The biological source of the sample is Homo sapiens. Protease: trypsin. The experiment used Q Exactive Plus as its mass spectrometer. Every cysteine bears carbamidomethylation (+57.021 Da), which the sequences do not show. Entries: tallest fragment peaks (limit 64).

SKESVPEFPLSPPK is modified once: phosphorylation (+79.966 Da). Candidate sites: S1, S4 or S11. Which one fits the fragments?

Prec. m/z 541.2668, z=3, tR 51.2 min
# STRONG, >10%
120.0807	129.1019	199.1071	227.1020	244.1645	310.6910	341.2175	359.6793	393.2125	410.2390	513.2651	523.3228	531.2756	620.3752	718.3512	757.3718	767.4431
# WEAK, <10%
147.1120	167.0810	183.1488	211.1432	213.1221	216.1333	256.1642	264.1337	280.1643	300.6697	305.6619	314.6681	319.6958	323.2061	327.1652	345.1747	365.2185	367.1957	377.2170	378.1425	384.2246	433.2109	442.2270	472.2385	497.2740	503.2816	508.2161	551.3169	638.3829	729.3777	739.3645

What is seen for y6^2 at 359.6793, b5 at 531.2756 and y6 at 718.3512 fits S11 and does not fit S4. Checked against y6^2 at 359.6793, b5 at 531.2756 and y6 at 718.3512: S11 fits, no fit for S1. The modified residue is S11: SKESVPEFPLS(ph)PPK.

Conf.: 99%
Assigned peaks: 147.1120 (y1); 244.1645 (y2); 341.2175 (y3); 508.2161 (y4); 718.3512 (y6); 359.6793 (y6^2); 433.2109 (y7^2); 216.1333 (b2); 345.1747 (b3); 531.2756 (b5); 314.6681 (b6^2); 757.3718 (b7); 129.1019 (y1-18); 323.2061 (y3-18); 410.2390 (y4-98); 523.3228 (y5-98); 620.3752 (y6-98); 310.6910 (y6-98^2); 767.4431 (y7-98); 384.2246 (y7-98^2); 497.2740 (y9-98^2); 199.1071 (b2-17); 327.1652 (b3-18); 513.2651 (b5-18); 305.6619 (b6-18^2); 739.3645 (b7-18); 503.2816 (a5); 729.3777 (a7); 183.1488 (PL-28 internal); 211.1432 (PL internal); 227.1020 (PE internal); 378.1425 (PLS(ph) internal); 120.0807 (imm F)